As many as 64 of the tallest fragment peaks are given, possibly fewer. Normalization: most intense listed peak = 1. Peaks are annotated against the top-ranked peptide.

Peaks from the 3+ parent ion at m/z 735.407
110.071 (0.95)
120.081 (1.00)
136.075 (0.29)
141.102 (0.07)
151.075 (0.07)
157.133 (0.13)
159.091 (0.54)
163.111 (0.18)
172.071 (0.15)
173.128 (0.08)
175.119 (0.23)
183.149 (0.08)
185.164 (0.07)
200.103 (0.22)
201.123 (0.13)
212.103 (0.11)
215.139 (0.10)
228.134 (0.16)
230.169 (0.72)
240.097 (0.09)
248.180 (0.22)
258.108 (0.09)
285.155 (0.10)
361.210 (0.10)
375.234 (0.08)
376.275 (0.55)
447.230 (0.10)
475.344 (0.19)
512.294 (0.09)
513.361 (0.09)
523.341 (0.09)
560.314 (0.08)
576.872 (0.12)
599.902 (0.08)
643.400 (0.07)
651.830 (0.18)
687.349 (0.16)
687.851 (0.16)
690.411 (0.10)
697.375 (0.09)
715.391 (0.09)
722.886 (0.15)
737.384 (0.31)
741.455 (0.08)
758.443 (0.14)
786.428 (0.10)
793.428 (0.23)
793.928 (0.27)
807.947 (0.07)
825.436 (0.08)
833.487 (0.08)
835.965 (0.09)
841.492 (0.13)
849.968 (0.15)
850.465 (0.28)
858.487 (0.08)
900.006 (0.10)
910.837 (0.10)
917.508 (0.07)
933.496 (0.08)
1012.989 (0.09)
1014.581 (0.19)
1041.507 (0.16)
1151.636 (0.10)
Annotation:
376.275  y1
523.341  y2
858.487  y5
1014.581  y7
1151.636  y8
172.071  b2
285.155  b3
737.384  b7-NH3
850.465  b8-NH3
173.128  int. VT-CO
201.123  int. VT
228.134  int. LN
110.071  imm. H
120.081  imm. F
136.075  imm. Y
159.091  imm. W
230.169  whole tag
Peptide: NGLNILELWHGVTYAFK[TMT6plex]
How sure: 0.80
Measured neutral mass: 2203.199 Da

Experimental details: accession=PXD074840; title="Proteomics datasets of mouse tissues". The origin of the sample is Mus musculus. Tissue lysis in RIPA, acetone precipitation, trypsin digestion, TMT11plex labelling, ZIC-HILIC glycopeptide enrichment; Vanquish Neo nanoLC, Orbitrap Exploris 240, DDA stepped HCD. The sample: strain: C57BL/6N; sex: male and female mixed in TMT set. Digestion: trypsin. The instrument was Orbitrap Exploris 240, and the fragmentation method was HCD.